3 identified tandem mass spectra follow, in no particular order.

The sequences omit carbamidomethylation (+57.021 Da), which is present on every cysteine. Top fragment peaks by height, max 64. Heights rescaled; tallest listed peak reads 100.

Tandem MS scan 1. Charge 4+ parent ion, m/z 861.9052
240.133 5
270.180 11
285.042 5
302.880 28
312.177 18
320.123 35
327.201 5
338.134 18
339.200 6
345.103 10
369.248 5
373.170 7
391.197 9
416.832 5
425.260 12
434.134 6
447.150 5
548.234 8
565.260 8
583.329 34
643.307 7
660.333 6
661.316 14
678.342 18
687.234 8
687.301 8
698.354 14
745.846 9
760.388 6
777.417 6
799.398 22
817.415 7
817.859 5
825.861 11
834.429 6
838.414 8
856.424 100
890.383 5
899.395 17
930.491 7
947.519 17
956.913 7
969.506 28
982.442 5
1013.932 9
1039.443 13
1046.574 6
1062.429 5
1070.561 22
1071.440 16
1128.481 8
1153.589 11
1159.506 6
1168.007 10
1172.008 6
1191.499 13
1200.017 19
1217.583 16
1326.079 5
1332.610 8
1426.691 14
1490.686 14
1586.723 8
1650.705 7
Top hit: SSYLNIVGLVGSIDNDFCGTDM[Oxidation]TIGTDSALHR 99%
Theoretical neutral mass: 3443.5973 Da | Mass error: -1.6 ppm | Matched intensity: 87% | Backbone bonds with an ion: 23 of 31 | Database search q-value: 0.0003
Annotated peaks:
240.133 5 unassigned
270.180 11 int(IVG)
285.042 5 unassigned
302.880 28 unassigned
312.177 18 y2
320.123 35 b3-18
327.201 5 int(NIV)
338.134 18 b3
339.200 6 unassigned
345.103 10 int(DND)
369.248 5 int(VGLV)
373.170 7 int(GSID)
391.197 9 y7-18^2
416.832 5 unassigned
425.260 12 y3
434.134 6 int(CGTD)
447.150 5 unassigned
548.234 8 b5-17
565.260 8 b5
583.329 34 y5
643.307 7 unassigned
660.333 6 b6-18
661.316 14 b6-17
678.342 18 b6
687.234 8 unassigned
687.301 8 unassigned
698.354 14 y6
745.846 9 y14^2
760.388 6 b7-17
777.417 6 b7
799.398 22 y7
817.415 7 b8-17
817.859 5 unassigned
825.861 11 y15^2
834.429 6 b8
838.414 8 y8-18
856.424 100 y8
890.383 5 y16-18^2
899.395 17 y16^2
930.491 7 b9-17
947.519 17 b9
956.913 7 y17^2
969.506 28 y9
982.442 5 unassigned
1013.932 9 y18^2
1039.443 13 y19-64^2
1046.574 6 b10
1062.429 5 y19-18^2
1070.561 22 y10
1071.440 16 y19^2
1128.481 8 unassigned
1153.589 11 y11-64
1159.506 6 unassigned
1168.007 10 y22-64^2
1172.008 6 unassigned
1191.499 13 y22-17^2
1200.017 19 y22^2
1217.583 16 y11
1326.079 5 y25-17^2
1332.610 8 y12
1426.691 14 y14-64
1490.686 14 y14
1586.723 8 y15-64
1650.705 7 y15

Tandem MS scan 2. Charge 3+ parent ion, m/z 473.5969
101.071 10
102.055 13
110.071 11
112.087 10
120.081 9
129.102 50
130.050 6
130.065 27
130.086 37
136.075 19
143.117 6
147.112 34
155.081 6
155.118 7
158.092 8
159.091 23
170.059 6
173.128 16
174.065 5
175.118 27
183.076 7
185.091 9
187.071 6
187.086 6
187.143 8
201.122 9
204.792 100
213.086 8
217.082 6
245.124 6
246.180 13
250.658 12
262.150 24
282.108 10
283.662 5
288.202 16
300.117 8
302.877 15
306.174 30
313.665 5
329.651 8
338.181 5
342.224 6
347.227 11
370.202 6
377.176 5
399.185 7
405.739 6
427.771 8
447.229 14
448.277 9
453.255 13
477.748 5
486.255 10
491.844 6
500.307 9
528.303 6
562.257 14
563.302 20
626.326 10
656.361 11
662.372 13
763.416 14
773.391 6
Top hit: RKGWQTVDTTVK 99%
Theoretical neutral mass: 1417.7678 Da | Mass error: +0.8 ppm | Matched intensity: 34% | Backbone bonds with an ion: 9 of 11 | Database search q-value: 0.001
Annotated peaks:
101.071 10 imm Q
102.055 13 unassigned
110.071 11 unassigned
112.087 10 imm R-17
120.081 9 unassigned
129.102 50 y1-18
130.050 6 unassigned
130.065 27 unassigned
130.086 37 y1-17
136.075 19 unassigned
143.117 6 unassigned
147.112 34 y1
155.081 6 unassigned
155.118 7 unassigned
158.092 8 unassigned
159.091 23 imm W
170.059 6 unassigned
173.128 16 unassigned
174.065 5 unassigned
175.118 27 unassigned
183.076 7 unassigned
185.091 9 unassigned
187.071 6 unassigned
187.086 6 unassigned
187.143 8 unassigned
201.122 9 unassigned
204.792 100 unassigned
213.086 8 unassigned
217.082 6 unassigned
245.124 6 unassigned
246.180 13 y2
250.658 12 unassigned
262.150 24 unassigned
282.108 10 unassigned
283.662 5 unassigned
288.202 16 unassigned
300.117 8 unassigned
302.877 15 unassigned
306.174 30 unassigned
313.665 5 unassigned
329.651 8 unassigned
338.181 5 unassigned
342.224 6 b3
347.227 11 y3
370.202 6 b6-18^2
377.176 5 unassigned
399.185 7 unassigned
405.739 6 unassigned
427.771 8 unassigned
447.229 14 unassigned
448.277 9 y4
453.255 13 unassigned
477.748 5 unassigned
486.255 10 b8^2
491.844 6 unassigned
500.307 9 a4
528.303 6 b4
562.257 14 unassigned
563.302 20 y5
626.326 10 unassigned
656.361 11 b5
662.372 13 y6
763.416 14 y7
773.391 6 unassigned

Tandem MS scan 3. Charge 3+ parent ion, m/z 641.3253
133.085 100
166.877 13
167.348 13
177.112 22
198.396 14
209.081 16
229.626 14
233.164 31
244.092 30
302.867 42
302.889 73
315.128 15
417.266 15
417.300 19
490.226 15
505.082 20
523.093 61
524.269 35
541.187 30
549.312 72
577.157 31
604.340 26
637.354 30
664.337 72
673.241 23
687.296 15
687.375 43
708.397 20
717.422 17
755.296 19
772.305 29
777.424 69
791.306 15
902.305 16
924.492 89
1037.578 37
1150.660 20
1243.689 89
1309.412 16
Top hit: DQEGQDVLLFIDNIFR 99%
Theoretical neutral mass: 1920.9581 Da | Mass error: -2.1 ppm | Matched intensity: 38% | Backbone bonds with an ion: 8 of 15 | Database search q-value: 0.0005
Annotated peaks:
133.085 100 unassigned
166.877 13 unassigned
167.348 13 unassigned
177.112 22 unassigned
198.396 14 unassigned
209.081 16 unassigned
229.626 14 unassigned
233.164 31 unassigned
244.092 30 b2
302.867 42 unassigned
302.889 73 unassigned
315.128 15 int(QEG)
417.266 15 unassigned
417.300 19 unassigned
490.226 15 int(FIDN)
505.082 20 unassigned
523.093 61 unassigned
524.269 35 unassigned
541.187 30 b5-17
549.312 72 y4
577.157 31 unassigned
604.340 26 unassigned
637.354 30 unassigned
664.337 72 y5
673.241 23 b6
687.296 15 unassigned
687.375 43 unassigned
708.397 20 unassigned
717.422 17 unassigned
755.296 19 unassigned
772.305 29 b7
777.424 69 y6
791.306 15 unassigned
902.305 16 unassigned
924.492 89 y7
1037.578 37 y8
1150.660 20 y9
1243.689 89 unassigned
1309.412 16 unassigned

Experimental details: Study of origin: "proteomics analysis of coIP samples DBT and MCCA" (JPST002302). The sample under study is from Mus musculus. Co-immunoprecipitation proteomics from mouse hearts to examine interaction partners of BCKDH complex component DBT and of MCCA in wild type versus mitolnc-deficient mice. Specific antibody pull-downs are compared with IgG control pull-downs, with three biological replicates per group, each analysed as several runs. Proteins were proteolysed with trypsin. Precursors were fragmented using HCD; instrument: Q Exactive.